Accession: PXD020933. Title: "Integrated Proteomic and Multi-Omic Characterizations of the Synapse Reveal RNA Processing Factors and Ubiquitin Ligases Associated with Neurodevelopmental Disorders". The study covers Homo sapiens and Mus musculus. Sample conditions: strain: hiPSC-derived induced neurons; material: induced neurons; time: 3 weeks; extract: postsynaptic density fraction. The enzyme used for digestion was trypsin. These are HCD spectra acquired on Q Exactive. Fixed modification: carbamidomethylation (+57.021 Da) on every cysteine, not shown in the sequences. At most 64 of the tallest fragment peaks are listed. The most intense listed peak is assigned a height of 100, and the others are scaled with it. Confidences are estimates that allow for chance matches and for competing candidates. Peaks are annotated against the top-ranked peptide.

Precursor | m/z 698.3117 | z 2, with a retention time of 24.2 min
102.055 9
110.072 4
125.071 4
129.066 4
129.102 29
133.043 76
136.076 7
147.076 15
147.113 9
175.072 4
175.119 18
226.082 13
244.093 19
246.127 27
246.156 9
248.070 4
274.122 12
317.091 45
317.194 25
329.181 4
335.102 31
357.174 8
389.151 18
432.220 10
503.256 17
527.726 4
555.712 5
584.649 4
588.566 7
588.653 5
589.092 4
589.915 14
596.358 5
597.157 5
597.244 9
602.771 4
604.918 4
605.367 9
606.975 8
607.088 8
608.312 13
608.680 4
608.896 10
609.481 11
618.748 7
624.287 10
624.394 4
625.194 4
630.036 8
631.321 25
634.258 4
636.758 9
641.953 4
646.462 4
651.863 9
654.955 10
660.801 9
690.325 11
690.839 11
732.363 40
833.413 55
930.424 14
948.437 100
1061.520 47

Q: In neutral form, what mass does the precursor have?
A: The calculation (m/z − 1.00728) × 2 returns 1394.609 Da.

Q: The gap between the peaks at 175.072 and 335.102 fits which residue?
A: Gap of 160.030 observed, consistent with residue mass 160.031 for cysteine (C) with carbamidomethylation.

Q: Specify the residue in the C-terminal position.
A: Arginine, R.

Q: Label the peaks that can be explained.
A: 175.12 -> y1, 246.16 -> y2, 317.19 -> y3, 432.22 -> y4, 503.26 -> y5, 631.32 -> y6, 732.36 -> y7, 833.41 -> y8, 948.44 -> y9, 1061.52 -> y10, 175.07 -> b2, 335.10 -> b3, 930.42 -> y9-18, 602.77 -> y11-17^2, 317.09 -> b3-18, 147.08 -> a2, 246.13 -> internal-CL-28, 248.07 -> internal-SC, 274.12 -> internal-CL, 389.15 -> internal-CLD, 133.04 -> immonium C(cam)

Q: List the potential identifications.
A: SSCLDTTQADAAR (99%)

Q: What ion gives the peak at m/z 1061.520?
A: m/z 1061.520 represents y10, namely the last 10 residues (LDTTQADAAR), charge 1+.

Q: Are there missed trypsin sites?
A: No.

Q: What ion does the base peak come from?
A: You are looking at y9 at m/z 948.437, which corresponds to the last 9 residues (DTTQADAAR), charge 1+.

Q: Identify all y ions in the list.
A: y1, y2, y3, y4, y5, y6, y7, y8, y9 and y10.